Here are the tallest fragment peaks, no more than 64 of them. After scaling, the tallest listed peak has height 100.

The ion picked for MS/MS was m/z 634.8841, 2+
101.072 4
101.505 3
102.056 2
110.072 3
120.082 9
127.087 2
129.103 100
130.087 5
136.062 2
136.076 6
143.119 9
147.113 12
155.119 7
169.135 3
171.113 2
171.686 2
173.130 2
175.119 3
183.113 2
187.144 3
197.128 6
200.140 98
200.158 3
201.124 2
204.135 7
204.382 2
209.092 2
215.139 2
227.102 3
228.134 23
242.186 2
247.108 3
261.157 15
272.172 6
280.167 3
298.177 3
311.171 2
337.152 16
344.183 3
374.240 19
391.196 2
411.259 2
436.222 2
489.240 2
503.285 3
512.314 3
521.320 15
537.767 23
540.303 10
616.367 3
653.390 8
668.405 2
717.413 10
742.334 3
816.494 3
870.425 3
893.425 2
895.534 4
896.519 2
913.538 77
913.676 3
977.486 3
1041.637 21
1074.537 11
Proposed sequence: [+57.0215]-GIKPVTLELGGK, probability 0.70; else other, probability 0.30
Observed mass: 1267.754 Da
Peak assignments:
- 147.113: y1
- 204.135: y2
- 261.157: y3
- 374.240: y4
- 503.285: y5
- 616.367: y6
- 717.413: y7
- 816.494: y8
- 913.538: y9
- 1041.637: y10
- 521.320: y10 2+
- 228.134: b2
- 895.534: b8
- 129.103: y1-H2O
- 130.087: y1-NH3
- 896.519: y9-NH3
- 512.314: y10-H2O 2+
- 200.140: a2
- 143.119: internal-LG-CO
- 169.135: internal-PV-CO
- 171.113: internal-LG
- 173.130: internal-VT-CO
- 183.113: internal-VT-H2O
- 187.144: internal-TL-CO
- 197.128: internal-PV
- 201.124: internal-VT
- 215.139: internal-TL
- 242.186: internal-IK
- 280.167: internal-PVT-H2O
- 298.177: internal-PVT
- 344.183: internal-TLE
- 411.259: internal-PVTL
- 540.303: internal-PVTLE
- 653.390: internal-PVTLEL
- 102.056: immonium E

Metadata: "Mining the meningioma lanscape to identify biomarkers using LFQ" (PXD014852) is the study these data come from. The sample material stems from Homo sapiens. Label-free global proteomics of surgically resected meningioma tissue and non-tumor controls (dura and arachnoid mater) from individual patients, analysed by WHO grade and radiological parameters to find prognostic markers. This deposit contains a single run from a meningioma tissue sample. The protein sample was treated with trypsin for digestion. For these measurements the instrument was Q Exactive and fragmentation was done by HCD.